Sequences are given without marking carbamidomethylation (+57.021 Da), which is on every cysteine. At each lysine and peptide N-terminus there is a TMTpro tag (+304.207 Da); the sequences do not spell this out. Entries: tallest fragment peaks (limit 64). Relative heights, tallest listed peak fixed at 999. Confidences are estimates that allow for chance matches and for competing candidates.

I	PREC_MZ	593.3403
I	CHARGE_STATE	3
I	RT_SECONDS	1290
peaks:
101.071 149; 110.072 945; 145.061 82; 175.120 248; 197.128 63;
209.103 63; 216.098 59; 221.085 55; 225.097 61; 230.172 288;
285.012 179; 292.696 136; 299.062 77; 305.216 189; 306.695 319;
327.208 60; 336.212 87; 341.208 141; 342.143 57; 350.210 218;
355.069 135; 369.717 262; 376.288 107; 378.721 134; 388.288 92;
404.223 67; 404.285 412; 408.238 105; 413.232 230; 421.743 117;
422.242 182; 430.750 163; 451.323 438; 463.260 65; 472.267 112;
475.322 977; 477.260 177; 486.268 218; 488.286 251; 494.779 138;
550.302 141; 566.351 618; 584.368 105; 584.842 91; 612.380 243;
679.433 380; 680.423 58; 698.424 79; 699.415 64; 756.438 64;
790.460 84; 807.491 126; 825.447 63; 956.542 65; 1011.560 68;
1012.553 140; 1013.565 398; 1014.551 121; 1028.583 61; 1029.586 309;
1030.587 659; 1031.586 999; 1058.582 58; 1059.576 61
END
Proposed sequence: VAHSGSQQIDK [confident]
Modified residues: only the fixed ones
Calculated mass: 1776.9979 Da
Error: +0.6 ppm
Explained intensity: 54%
Bond coverage: 10 of 10
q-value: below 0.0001
Protein match: SCY1-like protein 2 (Scyl2, Q8CFE4)
Taxon: Mus musculus
Measured neutral mass: 1776.999 Da
Order not fixed by the main ion series: none
Explained peaks: 101.07 is imm. Q | 110.07 is imm. H | 145.06 is int. SG | 209.10 is int. AH | 216.10 is int. SQ | 305.22 is whole tag | 306.70 is b3(2+) | 341.21 is b4-H2O(2+) | 350.21 is b4(2+) | 369.72 is b5-H2O(2+) | 376.29 is a1 | 378.72 is b5(2+) | 404.29 is b1 | 413.23 is b6-H2O(2+) | 422.24 is b6(2+) | 451.32 is y1 | 475.32 is b2 | 477.26 is b7-H2O(2+) | 486.27 is b7(2+) | 550.30 is b8(2+) | 566.35 is y2 | 612.38 is b3 | 679.43 is y3 | 699.42 is b4 | 756.44 is b5 | 790.46 is y4-NH3 | 807.49 is y4

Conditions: organism=Mus musculus. The enzyme used for digestion was trypsin. MS/MS acquired on Orbitrap Fusion Lumos.